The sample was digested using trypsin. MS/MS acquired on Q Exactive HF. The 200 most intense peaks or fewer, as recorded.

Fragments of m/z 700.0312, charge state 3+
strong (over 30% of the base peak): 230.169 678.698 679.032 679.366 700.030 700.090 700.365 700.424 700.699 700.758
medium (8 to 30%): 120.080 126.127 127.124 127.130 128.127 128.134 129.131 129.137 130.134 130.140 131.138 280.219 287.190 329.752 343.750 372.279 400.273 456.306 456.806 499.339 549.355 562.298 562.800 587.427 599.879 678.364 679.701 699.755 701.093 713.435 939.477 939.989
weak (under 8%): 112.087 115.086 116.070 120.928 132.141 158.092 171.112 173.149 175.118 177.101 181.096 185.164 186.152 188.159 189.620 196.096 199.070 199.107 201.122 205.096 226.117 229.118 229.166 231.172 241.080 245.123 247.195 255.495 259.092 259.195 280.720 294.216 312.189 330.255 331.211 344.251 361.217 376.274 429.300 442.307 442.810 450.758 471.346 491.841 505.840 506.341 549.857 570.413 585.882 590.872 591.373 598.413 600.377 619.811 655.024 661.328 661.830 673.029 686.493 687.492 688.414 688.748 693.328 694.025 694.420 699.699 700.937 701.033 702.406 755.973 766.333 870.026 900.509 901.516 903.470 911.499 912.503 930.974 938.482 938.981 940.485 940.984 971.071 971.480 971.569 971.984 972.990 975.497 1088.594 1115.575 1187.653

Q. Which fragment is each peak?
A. {"112.087": "immonium R-NH3", "120.080": "immonium F", "126.127": "reporter", "127.124": "reporter", "127.130": "reporter", "128.127": "reporter", "128.134": "reporter", "129.131": "reporter", "129.137": "reporter", "130.134": "reporter", "130.140": "reporter", "131.138": "reporter", "132.141": "reporter 13C", "230.169": "intact tag", "231.172": "intact tag 13C", "259.195": "a1", "287.190": "b1", "331.211": "y3 2+", "372.279": "a2", "376.274": "y1", "400.273": "b2", "471.346": "a3", "499.339": "b3", "562.298": "y7 2+", "562.800": "y7 2+ 13C", "570.413": "a4", "598.413": "b4", "619.811": "y8 2+", "661.328": "y9-CH4SO 2+", "661.830": "y9-CH4SO 2+ 13C", "678.698": "p-CH4SO 3+", "679.032": "p-CH4SO 3+ 13C", "679.366": "p-CH4SO 3+ 13C2", "679.701": "p-CH4SO 3+ 13C3", "693.328": "y9 2+", "694.025": "p-H2O 3+", "700.030": "p 3+", "700.365": "p 3+ 13C", "700.699": "p 3+ 13C2", "701.033": "p 3+ 13C3", "713.435": "b5", "911.499": "b7-CH4SO", "912.503": "b7-CH4SO 13C", "975.497": "b7"}

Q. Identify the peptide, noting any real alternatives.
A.
#1 [+229.1629]-GLVVDM[+15.9949]DGFEEERK[+229.1629] | 99%

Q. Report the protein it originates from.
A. Alanine--tRNA ligase, cytoplasmic (Aars1, P50475, Rattus norvegicus), residues 433 to 446.

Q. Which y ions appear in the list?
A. y1, y3, y7, y8 and y9.